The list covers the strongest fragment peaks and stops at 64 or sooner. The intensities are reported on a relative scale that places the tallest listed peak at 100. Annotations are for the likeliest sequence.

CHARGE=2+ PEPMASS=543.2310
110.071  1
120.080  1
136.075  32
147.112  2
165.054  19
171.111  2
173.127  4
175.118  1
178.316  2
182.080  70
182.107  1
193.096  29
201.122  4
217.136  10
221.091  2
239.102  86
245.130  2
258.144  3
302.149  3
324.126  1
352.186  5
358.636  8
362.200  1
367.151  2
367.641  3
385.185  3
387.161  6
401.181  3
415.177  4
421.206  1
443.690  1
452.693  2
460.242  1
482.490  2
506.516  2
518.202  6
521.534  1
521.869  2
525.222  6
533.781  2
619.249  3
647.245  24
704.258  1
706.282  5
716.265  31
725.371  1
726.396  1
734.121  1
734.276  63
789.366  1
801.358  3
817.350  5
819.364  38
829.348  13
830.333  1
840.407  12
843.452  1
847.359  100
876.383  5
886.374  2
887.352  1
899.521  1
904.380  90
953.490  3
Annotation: 182.080 = y1, 239.102 = y2, 352.186 = y3, 387.161 = b3, 518.202 = b4, 647.245 = b5, 324.126 = b5++, 734.276 = b6, 367.641 = b6++, 847.359 = b7, 904.380 = b8, 452.693 = b8++, 221.091 = y2-H2O, 421.206 = y4-H2O, 716.265 = b6-H2O, 358.636 = b6-H2O++, 829.348 = b7-H2O, 830.333 = b7-NH3, 415.177 = b7-H2O++, 886.374 = b8-H2O, 887.352 = b8-NH3, 443.690 = b8-H2O++, 619.249 = a5, 706.282 = a6, 819.364 = a7, 876.383 = a8, 171.111 = int(LG), 173.127 = int(SL-CO), 201.122 = int(SL), 258.144 = int(SLG), 136.075 = Y immonium
Peptide call: RDDMESLGY, probability 0.99
Formula: C44H68N12O18S
Theoretical neutral mass: 1084.4495 Da
Mass error: -1.9 ppm
Share of listed intensity explained: 83%
Bonds covered: 6 of 8
Termini: one end was not made by the enzyme

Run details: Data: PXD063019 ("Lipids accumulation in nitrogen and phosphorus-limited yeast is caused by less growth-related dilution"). Organisms in this study: Yarrowia lipolytica and Rhodotorula toruloides. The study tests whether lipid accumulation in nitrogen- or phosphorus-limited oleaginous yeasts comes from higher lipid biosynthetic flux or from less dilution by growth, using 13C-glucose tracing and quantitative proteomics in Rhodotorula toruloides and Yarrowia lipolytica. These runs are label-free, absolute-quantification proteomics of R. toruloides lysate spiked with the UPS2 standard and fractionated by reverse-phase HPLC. Sample conditions: strain: IFO0880; material: cells; method: label-free data-dependent acquisition, Orbitrap Fusion Lumos. The protease here was trypsin. Fragmented by HCD.